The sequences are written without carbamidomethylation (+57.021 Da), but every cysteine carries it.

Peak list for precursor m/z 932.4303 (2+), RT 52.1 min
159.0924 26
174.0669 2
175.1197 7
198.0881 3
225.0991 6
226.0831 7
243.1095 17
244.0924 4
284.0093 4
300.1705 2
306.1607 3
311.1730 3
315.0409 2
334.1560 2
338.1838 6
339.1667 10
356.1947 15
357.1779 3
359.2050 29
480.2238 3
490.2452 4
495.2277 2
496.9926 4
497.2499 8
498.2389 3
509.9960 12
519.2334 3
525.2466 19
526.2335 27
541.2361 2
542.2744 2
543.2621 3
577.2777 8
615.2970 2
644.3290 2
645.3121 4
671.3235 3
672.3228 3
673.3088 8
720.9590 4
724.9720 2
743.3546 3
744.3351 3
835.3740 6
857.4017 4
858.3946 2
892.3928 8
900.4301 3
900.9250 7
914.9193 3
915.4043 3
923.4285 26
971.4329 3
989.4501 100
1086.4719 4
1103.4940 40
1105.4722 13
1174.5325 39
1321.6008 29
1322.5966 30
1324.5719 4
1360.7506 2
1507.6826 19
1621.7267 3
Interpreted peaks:
- y1 +R, 175.1197
- y3 +PS, 359.2050
- y4 +M, 490.2452
- y5 +S, 577.2777
- y8 +GSN, 835.3740
- y9 +G, 892.3928
- y10 +P, 989.4501
- y10^2+, 495.2277
- y11 +N, 1103.4940
- y12 +A, 1174.5325
- y13 +F, 1321.6008
- y14 +W, 1507.6826
- b2 +QN, 243.1095
- b3 +L, 356.1947
- b4 +W, 542.2744
- y6-18, 673.3088
- y10-18, 971.4329
- y11-17, 1086.4719
- b2-18, 225.0991
- b2-17, 226.0831
- b3-18, 338.1838
- b3-17, 339.1667
- b4-17, 525.2466
- b5-17, 672.3228
- b6-17, 743.3546
- b7-17, 857.4017
- precursor-17^2+, 923.4285
- int LW, 300.1705
- int WF-28, 306.1607
- int WF, 334.1560
- int WFAN, 519.2334
- imm W, 159.0924
- y13 13C, 1322.5966
Proposed peptide: QNLWFANPGGSNSMPSR at M+1, tentative; alternatively QN[Deamidated]LWFANPGGSNSMPSR, speculative; alternatively Q[Deamidated]NLWFANPGGSNSMPSR, speculative
Species: Homo sapiens

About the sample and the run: Sampled organism(s): Homo sapiens. Peptides were produced with trypsin as the protease. Spectra were acquired by HCD fragmentation.